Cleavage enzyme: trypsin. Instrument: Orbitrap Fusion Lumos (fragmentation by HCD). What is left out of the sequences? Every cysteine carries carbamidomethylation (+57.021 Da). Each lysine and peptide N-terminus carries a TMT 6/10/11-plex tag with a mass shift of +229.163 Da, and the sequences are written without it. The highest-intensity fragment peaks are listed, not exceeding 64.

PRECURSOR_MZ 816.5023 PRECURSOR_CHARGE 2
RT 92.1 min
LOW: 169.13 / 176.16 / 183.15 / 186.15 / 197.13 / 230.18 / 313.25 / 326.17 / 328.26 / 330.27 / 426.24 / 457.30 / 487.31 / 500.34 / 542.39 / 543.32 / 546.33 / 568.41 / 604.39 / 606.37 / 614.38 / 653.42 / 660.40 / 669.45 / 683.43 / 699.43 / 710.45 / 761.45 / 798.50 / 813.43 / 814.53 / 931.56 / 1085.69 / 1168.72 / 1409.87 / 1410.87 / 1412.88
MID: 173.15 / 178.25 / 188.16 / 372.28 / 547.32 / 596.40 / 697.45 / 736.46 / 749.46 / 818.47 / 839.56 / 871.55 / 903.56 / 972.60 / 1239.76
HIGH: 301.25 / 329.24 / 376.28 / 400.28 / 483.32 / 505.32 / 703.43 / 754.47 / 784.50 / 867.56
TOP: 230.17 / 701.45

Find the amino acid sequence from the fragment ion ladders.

A precursor at m/z 816.5023 with charge 2+ means a neutral mass of 1630.990 Da.

Beginning at water plus a proton (19.018), read the y ions from the C-terminus:
y1 376.28: +357.26 = K(+229.16)
y2 505.32: +129.04 = E
y3 604.39: +99.07 = V
y4 701.45: +97.06 = P
y5 814.53: +113.08 = L/I
y6 871.55: +57.02 = G
y7 972.60: +101.05 = T
y8 1085.69: +113.09 = L/I
MH+ minus the last y ion: 546.31 = an open gap

b series read N-terminus first; origin at a proton (1.007):
b1 329.24: +328.23 = V with the terminal +229.16
b2 400.28: +71.04 = A
b3 547.32: +147.04 = M(+15.99)
b4 660.40: +113.08 = L/I
b5 761.45: +101.05 = T
b6 818.47: +57.02 = G
b7 931.56: +113.09 = L/I

Peptide: VAM(ox)LTGIPVEK | calculated mass: 1630.973 Da. Telling L from I takes more than these masses.

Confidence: very high
Annotated peaks: y1 (376.28), y2 (505.32), y3 (604.39), y4 (701.45), y5 (814.53), y6 (871.55), y7 (972.60), y8 (1085.69), b1 (329.24), b2 (400.28), b3 (547.32), b4 (660.40), b5 (761.45), b6 (818.47), b7 (931.56), y2-H2O (487.31), y4-H2O (683.43), y9-CH4SO (1168.72), y10-CH4SO (1239.76), b3-CH4SO (483.32), b4-CH4SO (596.40), b5-CH4SO (697.45), b6-CH4SO (754.47), b7-CH4SO (867.56), a1 (301.25), a2 (372.28), a7 (903.56), precursor-CH4SO^2 (784.50), int(PV-CO) (169.13), int(PV) (197.13), int(PVE) (326.17), whole tag (230.17)